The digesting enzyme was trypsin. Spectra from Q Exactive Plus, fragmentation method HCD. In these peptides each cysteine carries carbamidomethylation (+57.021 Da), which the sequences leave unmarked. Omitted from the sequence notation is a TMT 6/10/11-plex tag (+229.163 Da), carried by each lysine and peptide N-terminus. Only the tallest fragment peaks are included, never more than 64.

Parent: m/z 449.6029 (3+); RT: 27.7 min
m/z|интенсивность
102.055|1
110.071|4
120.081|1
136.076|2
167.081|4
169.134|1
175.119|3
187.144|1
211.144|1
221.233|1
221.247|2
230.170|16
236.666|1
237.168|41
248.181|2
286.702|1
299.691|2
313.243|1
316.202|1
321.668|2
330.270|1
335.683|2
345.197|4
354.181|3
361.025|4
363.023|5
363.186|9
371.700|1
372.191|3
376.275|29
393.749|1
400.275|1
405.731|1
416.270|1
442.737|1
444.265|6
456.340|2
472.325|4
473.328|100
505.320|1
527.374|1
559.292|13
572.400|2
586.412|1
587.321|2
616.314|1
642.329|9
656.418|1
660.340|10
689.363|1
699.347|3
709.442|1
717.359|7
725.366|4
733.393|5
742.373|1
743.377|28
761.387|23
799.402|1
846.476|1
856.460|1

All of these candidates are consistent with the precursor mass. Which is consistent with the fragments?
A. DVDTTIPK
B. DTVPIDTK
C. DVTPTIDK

Option A.

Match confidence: 99%
Assignments:
* 211.144 = int IP
* 230.170 = cleaved tag
* 237.168 = y2(2+)
* 345.197 = b1
* 376.275 = y1
* 416.270 = a2
* 444.265 = b2
* 473.328 = y2
* 559.292 = b3
* 586.412 = y3
* 642.329 = b4-H2O
* 660.340 = b4
* 733.393 = a5
* 743.377 = b5-H2O
* 761.387 = b5
* 856.460 = b6-H2O